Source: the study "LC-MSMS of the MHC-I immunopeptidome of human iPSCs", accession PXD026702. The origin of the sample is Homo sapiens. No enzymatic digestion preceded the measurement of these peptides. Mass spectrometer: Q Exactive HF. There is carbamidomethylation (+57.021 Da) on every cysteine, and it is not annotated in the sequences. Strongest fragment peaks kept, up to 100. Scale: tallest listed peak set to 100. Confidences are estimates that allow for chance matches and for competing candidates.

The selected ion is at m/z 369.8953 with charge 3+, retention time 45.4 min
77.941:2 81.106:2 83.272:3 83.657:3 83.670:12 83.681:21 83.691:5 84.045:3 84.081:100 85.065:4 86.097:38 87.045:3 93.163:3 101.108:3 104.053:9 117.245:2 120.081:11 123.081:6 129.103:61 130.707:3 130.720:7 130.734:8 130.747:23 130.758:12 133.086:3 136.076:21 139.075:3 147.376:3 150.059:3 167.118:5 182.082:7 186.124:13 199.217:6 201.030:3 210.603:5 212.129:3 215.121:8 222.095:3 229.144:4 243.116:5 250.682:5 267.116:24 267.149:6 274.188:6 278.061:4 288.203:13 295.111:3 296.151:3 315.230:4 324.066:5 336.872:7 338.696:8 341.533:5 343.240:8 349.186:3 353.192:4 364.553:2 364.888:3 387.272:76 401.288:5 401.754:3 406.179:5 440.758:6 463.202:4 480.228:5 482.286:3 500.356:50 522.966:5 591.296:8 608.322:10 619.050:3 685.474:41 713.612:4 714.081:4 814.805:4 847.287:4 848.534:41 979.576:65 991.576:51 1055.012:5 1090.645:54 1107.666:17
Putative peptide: KMYGKIIRV - firm
Modifications: none
Elemental formula: C51H90N14O11S
Mass error: +0.6 ppm
Intensity explained: 51%
Protein: Polypyrimidine tract-binding protein 2 (PTBP2, Q9UKA9)
Location: 399-407
Organism: Homo sapiens
Peaks accounted for: {"imm. K-NH3": 84.08, "imm. L/I": 86.10, "a1+": 101.11, "imm. M": 104.05, "imm. Y": 136.08, "b2-NH3+": 243.12, "y4++": 250.68, "y2+": 274.19, "b5-NH3++": 296.15, "y6++": 343.24, "int. YGK": 349.19, "y3+": 387.27, "b3-NH3+": 406.18, "b4-NH3+": 463.20, "b4+": 480.23, "y4+": 500.36, "b5-NH3+": 591.30, "b5+": 608.32, "y6+": 685.47, "y7+": 848.53, "y8+": 979.58, "precursor+": 1107.67}